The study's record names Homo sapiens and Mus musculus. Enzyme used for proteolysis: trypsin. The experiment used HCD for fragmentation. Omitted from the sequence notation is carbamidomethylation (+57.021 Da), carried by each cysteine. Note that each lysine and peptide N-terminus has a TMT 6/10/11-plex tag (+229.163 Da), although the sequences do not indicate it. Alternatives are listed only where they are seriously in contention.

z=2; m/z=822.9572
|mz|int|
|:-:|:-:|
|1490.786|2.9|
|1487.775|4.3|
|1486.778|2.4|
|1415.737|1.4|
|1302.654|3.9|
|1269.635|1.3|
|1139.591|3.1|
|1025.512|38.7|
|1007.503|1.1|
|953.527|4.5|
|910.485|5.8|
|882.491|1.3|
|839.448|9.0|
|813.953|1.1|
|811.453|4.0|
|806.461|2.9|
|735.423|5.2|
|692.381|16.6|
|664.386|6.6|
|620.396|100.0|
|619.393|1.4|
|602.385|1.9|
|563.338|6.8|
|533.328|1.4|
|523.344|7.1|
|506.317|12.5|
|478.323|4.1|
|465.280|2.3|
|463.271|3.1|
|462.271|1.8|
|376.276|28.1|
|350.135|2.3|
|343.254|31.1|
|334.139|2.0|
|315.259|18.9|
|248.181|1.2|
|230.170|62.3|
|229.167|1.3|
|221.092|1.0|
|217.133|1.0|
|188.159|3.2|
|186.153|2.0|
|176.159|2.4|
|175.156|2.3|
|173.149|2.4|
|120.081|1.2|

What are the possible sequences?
{"LYGEFADPFK": "high, 99%"}

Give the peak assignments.
120.081 imm. F, 221.092 internal YG, 230.170 tag ion, 315.259 a1, 334.139 internal GEF, 343.254 b1, 350.135 internal YGE, 376.276 y1, 478.323 a2, 506.317 b2, 523.344 y2, 563.338 b3, 602.385 y3-H2O, 620.396 y3, 664.386 a4, 692.381 b4, 735.423 y4, 806.461 y5, 811.453 a5, 813.953 p-H2O²⁺, 839.448 b5, 882.491 a6, 910.485 b6, 953.527 y6, 1007.503 b7-H2O, 1025.512 b7, 1139.591 y8, 1269.635 b9, 1302.654 y9

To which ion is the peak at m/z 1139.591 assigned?
m/z 1139.591, ion y8, the last 8 residues (GEFADPFK), charge 1+.

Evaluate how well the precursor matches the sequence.
The m/z calculates to 822.9555, so the error is +2.0 ppm.

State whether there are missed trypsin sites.
None.

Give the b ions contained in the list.
b1, b2, b3, b4, b5, b6, b7 and b9.